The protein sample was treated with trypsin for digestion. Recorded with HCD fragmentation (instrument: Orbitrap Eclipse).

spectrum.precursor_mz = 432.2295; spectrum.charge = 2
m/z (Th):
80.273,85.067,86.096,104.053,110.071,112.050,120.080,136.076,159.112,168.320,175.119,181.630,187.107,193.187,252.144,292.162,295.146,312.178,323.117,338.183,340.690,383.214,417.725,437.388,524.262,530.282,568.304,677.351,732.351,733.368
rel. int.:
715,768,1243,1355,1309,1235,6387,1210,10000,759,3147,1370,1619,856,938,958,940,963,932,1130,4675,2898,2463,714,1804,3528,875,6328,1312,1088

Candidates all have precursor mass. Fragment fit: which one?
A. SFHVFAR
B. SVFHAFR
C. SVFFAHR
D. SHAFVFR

Select C (SVFFAHR). Totals of matched b and y ions: 1 for A, 4 for B, 6 for C and 1 for D.

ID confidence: firm, 99%
Fragment annotation: 110.071: immonium H, 120.080: immonium F, 159.112: a2, 175.119: y1, 187.107: b2, 295.146: int FF, 312.178: y2, 383.214: y3, 530.282: y4, 677.351: y5